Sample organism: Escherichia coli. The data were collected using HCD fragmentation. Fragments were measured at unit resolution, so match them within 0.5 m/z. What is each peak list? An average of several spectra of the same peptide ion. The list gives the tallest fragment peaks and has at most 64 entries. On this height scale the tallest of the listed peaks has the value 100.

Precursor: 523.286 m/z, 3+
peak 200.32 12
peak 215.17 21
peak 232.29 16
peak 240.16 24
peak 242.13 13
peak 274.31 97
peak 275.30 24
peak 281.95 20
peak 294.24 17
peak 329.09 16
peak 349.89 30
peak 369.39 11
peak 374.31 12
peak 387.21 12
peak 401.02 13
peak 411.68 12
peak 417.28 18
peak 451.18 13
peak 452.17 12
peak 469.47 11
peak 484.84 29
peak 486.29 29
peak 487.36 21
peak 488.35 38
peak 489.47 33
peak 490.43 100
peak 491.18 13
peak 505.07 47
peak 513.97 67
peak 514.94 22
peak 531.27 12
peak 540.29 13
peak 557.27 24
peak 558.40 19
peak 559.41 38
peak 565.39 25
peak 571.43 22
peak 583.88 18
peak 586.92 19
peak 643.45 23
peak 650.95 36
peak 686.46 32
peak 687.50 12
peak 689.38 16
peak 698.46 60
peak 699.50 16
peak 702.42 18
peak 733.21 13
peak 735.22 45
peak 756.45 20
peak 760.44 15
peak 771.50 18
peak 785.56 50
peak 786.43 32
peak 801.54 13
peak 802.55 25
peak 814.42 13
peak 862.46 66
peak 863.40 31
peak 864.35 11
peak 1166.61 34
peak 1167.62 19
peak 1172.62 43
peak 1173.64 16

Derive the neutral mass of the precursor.
Taking the proton mass 1.00728 off the m/z and then multiplying by 3 gives 1566.836 Da.

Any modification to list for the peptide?
Yes, list carbamidomethylation on C8 and a heavy SILAC label on L11.

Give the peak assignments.
490.43: y_13^3+ or b_9-H2O^2+, 862.46: y_7, 735.22: y_13^2+, 1172.62: y_10, 650.95: y_11^2+, 686.46: y_12^2+, 863.40: y_7 isotope, 240.16: a_3, 571.43: y_5, 586.92: y_10^2+, 702.42: y_6, 294.24: y_2

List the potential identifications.
* VPAKPVNC(+57.02)MGL(+6.02)TFK (0.99)

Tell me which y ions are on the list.
y2, y5, y6, y7, y10, y11, y12 and y13.

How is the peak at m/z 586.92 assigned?
m/z 586.92 corresponds to y_10^2+, i.e. the last 10 residues (PVNCMGLTFK), charge 2+.

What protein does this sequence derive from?
Dihydroorotate dehydrogenase (quinone) (pyrD, P0A7E1), residues 42 to 55.